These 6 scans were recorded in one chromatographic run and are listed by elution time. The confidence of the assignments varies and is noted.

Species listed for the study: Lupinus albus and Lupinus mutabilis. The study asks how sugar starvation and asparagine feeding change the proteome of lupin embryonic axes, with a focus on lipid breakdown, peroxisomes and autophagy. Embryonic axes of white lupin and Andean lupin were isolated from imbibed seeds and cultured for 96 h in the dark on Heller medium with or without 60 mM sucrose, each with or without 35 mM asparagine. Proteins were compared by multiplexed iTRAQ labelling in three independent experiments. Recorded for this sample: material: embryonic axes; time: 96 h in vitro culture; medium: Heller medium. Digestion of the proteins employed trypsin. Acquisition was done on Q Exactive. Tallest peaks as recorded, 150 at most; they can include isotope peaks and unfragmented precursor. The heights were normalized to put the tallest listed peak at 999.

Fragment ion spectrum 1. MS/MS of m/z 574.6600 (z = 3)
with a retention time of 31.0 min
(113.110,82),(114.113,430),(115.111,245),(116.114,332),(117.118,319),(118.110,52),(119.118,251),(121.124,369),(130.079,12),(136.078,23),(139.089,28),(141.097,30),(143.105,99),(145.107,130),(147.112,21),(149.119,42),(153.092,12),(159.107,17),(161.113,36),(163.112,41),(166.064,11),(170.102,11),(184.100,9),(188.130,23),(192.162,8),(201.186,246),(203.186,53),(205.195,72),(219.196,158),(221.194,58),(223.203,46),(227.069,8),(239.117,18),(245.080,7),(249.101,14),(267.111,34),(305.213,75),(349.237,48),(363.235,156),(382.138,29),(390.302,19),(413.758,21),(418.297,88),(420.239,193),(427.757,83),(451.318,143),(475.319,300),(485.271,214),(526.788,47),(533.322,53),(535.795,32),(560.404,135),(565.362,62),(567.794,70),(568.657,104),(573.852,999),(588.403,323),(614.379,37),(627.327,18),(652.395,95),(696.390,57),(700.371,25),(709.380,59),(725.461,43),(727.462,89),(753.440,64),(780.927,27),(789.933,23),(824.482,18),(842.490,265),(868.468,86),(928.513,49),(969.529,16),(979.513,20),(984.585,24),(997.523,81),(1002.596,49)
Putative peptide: no peptide assigned

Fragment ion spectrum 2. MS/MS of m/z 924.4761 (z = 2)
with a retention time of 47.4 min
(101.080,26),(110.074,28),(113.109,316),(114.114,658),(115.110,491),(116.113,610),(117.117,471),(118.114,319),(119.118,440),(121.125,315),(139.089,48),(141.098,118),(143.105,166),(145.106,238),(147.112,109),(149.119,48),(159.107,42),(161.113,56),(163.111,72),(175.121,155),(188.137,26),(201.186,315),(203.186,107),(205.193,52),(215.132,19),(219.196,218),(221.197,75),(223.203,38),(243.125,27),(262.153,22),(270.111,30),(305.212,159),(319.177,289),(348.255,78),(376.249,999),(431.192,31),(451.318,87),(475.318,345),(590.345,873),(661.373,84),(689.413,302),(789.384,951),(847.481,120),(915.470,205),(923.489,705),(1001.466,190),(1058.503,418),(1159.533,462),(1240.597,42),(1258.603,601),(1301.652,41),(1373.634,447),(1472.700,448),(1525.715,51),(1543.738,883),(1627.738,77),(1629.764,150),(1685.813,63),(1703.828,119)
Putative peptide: (itraq8)-AVDVTGPDGANVQ(deam)GSR
Conf.: 0.98
Runners-up: n/a
Calculated mass: 1846.9328 Da
Peak annotations:
175.121  y1
262.153  y2
319.177  y3
789.384  y8
1001.466  y10
1159.533  y12
1258.603  y13
1373.634  y14
1472.700  y15
376.249  b1
475.318  b2
590.345  b3
689.413  b4
847.481  b6
1301.652  b11
431.192  y4-NH3
1240.597  y13-H2O
348.255  a1
915.470  precursor-H2O(2+)
270.111  internal-GPD
305.212  intact tag
113.109  tag reporter
114.114  tag reporter
115.110  tag reporter
116.113  tag reporter
117.117  tag reporter
118.114  tag reporter
119.118  tag reporter

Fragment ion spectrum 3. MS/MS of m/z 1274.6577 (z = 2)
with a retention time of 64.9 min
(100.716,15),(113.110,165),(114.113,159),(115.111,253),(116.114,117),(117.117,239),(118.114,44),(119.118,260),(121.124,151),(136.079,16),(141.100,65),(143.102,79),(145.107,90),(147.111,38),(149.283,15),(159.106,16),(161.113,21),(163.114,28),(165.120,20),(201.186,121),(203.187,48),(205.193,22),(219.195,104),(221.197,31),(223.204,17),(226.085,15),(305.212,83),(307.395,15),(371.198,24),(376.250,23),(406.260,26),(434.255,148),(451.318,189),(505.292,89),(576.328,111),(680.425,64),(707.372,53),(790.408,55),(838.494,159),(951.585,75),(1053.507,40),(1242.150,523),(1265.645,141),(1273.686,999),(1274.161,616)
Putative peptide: (itraq8)-EAAMM(ox)QATENQALGTTQK(itraq8) isolated at M+1
Conf.: 0.95
Runners-up: n/a
Calculated mass: 2546.2930 Da
Source protein: Putative Seed maturation protein (Lalb_Chr06g0162901, A0A6A4QD11)
Peak annotations:
451.318  y1
680.425  y3
838.494  y5
951.585  y6
434.255  b1
505.292  b2
576.328  b3
707.372  b4
1053.507  b7
790.408  b5-CH4SO
406.260  a1
1242.150  precursor-CH4SO(2+)
1265.645  precursor-NH3(2+)
1274.161  precursor(2+)
305.212  intact tag
113.110  tag reporter
114.113  tag reporter
115.111  tag reporter
116.114  tag reporter
117.117  tag reporter
118.114  tag reporter
119.118  tag reporter

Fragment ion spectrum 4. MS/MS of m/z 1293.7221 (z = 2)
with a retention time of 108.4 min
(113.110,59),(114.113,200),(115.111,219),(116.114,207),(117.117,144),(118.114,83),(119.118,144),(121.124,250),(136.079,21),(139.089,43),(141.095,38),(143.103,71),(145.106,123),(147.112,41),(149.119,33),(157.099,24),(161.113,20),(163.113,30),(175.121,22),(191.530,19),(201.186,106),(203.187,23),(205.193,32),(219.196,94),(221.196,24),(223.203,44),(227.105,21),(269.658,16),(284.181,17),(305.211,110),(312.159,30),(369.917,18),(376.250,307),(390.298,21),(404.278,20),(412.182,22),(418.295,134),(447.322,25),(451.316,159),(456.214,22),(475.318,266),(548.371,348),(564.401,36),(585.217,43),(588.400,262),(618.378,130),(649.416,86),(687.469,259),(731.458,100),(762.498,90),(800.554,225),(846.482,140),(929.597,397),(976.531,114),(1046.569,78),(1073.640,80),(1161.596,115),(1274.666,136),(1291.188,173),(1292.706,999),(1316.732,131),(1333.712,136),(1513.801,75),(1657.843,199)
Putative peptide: (itraq8)-AVLVLEPEN(deam)GGEPVDITPK(itraq8)
Conf.: 0.90
Runners-up: n/a
Calculated mass: 2585.4414 Da
Source protein: Putative bleomycin hydrolase transcription factor WD40-like family (Lalb_Chr18g0049301, A0A6A4NXD2)
Peak annotations:
451.316  y1
548.371  y2
649.416  y3
762.498  y4
1073.640  y7
1316.732  y10
1657.843  y13
376.250  b1
475.318  b2
588.400  b3
687.469  b4
800.554  b5
929.597  b6
1513.801  b12
447.322  a2
585.217  internal-PEN(deam)GGE
305.211  intact tag
113.110  tag reporter
114.113  tag reporter
115.111  tag reporter
116.114  tag reporter
117.117  tag reporter
118.114  tag reporter
119.118  tag reporter

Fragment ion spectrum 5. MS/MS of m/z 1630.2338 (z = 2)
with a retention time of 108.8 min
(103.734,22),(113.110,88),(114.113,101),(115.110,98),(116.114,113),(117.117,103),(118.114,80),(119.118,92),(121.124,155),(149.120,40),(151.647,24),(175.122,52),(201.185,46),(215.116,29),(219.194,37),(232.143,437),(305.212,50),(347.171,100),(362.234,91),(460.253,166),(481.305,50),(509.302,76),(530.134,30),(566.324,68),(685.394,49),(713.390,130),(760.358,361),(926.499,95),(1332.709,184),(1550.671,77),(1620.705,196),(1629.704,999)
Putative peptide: (itraq8)-GFGFVNYDSEEAASTAQSAM(ox)DGQDLN(deam)GR isolated at M+1
Conf.: 0.90
Runners-up: n/a
Calculated mass: 3257.4362 Da
Source protein: RRM domain-containing protein (LLUT_LOCUS29101, A0AAV1Y205)
Peak annotations:
175.122  y1
232.143  y2
347.171  y3
460.253  y4
760.358  y7
362.234  b1
509.302  b2
566.324  b3
713.390  b4
926.499  b6
215.116  y2-NH3
481.305  a2
685.394  a4
1620.705  precursor-H2O(2+)
305.212  intact tag
113.110  tag reporter
114.113  tag reporter
115.110  tag reporter
116.114  tag reporter
117.117  tag reporter
118.114  tag reporter
119.118  tag reporter

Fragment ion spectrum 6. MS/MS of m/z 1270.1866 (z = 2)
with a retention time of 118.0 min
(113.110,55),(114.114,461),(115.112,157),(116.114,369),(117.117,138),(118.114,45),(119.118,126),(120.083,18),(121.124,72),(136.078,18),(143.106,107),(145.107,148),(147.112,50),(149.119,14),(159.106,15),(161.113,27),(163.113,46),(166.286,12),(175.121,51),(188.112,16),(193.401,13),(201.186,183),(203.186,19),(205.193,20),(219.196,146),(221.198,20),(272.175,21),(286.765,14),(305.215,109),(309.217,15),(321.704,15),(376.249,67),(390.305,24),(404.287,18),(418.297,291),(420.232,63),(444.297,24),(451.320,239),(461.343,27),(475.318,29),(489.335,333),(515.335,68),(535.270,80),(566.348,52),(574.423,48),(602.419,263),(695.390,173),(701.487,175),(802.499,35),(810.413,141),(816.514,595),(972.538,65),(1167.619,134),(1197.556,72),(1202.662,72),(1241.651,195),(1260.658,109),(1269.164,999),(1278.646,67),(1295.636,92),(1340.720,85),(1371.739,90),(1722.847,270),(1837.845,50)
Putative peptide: (itraq8)-LAIVDPASGDQPLFN(deam)EDK(itraq8) isolated at M+1
Conf.: 0.90
Runners-up: n/a
Calculated mass: 2537.3475 Da
Peak annotations:
451.320  y1
566.348  y2
695.390  y3
810.413  y4
1167.619  y7
1722.847  y13
418.297  b1
489.335  b2
602.419  b3
701.487  b4
816.514  b5
1371.739  b11
1278.646  y8-NH3
390.305  a1
461.343  a2
574.423  a3
305.215  intact tag
113.110  tag reporter
114.114  tag reporter
115.112  tag reporter
116.114  tag reporter
117.117  tag reporter
118.114  tag reporter
119.118  tag reporter